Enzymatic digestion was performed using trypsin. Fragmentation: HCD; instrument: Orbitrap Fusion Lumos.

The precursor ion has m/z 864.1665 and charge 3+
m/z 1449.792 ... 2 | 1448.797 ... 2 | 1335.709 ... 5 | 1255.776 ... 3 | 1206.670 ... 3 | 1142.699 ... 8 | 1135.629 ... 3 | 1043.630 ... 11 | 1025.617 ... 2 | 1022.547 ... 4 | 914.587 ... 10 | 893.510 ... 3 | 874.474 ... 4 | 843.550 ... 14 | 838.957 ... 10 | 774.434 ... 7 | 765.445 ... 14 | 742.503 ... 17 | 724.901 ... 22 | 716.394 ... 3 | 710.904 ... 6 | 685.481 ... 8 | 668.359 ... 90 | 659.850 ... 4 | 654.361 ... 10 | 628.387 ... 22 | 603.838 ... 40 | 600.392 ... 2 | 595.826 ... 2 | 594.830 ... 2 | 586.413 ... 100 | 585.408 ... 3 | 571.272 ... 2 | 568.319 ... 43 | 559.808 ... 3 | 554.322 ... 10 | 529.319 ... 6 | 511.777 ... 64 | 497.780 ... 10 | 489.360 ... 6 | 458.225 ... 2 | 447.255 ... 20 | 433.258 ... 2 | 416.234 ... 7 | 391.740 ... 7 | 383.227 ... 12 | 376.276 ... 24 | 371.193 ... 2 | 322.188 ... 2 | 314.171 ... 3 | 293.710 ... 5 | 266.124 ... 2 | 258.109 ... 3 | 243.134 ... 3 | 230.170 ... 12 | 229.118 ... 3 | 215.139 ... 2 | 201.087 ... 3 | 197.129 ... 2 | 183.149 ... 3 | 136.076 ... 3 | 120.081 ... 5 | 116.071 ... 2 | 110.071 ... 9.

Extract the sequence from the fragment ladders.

The precursor has m/z 864.1665 and charge 3+, which gives a neutral mass of 2589.478 Da.

Here is the y series, read from the C-terminus and starting from water plus a proton (19.018):
y1 376.276: +357.258 = K(+229.16)
y2 489.360: +113.084 = L/I
y3 586.413: +97.053 = P
y4 685.481: +99.068 = V
y5 742.503: +57.022 = G
y6 843.550: +101.047 = T
y7 914.587: +71.037 = A
y8 1043.630: +129.043 = E
y9 1142.699: +99.069 = V
y10 1255.776: +113.077 = L/I
Delta (MH+ - last y): 1334.71 = a stretch of undetermined residues

Take a proton (1.007) as the start and read the b series from the N-terminus:
b ion 416.234: +415.227 = a gap consistent with W, or A + D, or E + G, after taking off the terminal +229.16
b ion 529.319: +113.085 = L/I
b ion 628.387: +99.068 = V
b ion 765.445: +137.058 = H
b ion 893.510: +128.065 = Q
b ion 1022.547: +129.037 = E
b ion 1135.629: +113.082 = L/I
b ion 1206.670: +71.041 = A
b ion 1335.709: +129.039 = E
b ion 1448.797: +113.088 = L/I

What the steps support is <gap 415.227>LVHQELAELVEATGVPLK(+229.16); they leave the rest open. I and L are not distinguished.

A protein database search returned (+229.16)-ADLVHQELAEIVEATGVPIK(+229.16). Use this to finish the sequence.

415.227 Da is (+229.16)-AD, whose residues add up to 415.227.
Total: 2589.478 Da calculated, 2589.478 Da from the precursor.

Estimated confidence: very strong, 99%
Fragment ions: y3 at 586.413, b10 2+ at 668.359, b7 2+ at 511.777, b8 2+ at 568.319, b9 2+ at 603.838, y1 at 376.276, b4 at 628.387, b11 2+ at 724.901, b6 2+ at 447.255, y5 at 742.503, b5 at 765.445, y6 at 843.550, tag ion at 230.170, b5 2+ at 383.227, y8 at 1043.630, b13 2+ at 838.957, y7 at 914.587, imm. H at 110.071, y9 at 1142.699, y4 at 685.481, b2 at 416.234, b12 2+ at 774.434, y2 at 489.360, b3 at 529.319, b10 at 1335.709, y3 2+ at 293.710, b10-NH3 2+ at 659.850, b7 at 1022.547, b14 2+ at 874.474, b8-NH3 2+ at 559.808, int. ELA at 314.171, int. EL at 243.134, b9 at 1206.670, int. DL at 229.118, int. AE at 201.087, int. QE at 258.109, y10 at 1255.776, b6 at 893.510, b8 at 1135.629, b11-NH3 2+ at 716.394, int. QEL at 371.193, b11 isotope at 1449.792, b11 at 1448.797, int. VP at 197.129, a4 at 600.392, int. EL-CO at 215.139, int. HQ at 266.124, b9-H2O 2+ at 594.830, y8-H2O at 1025.617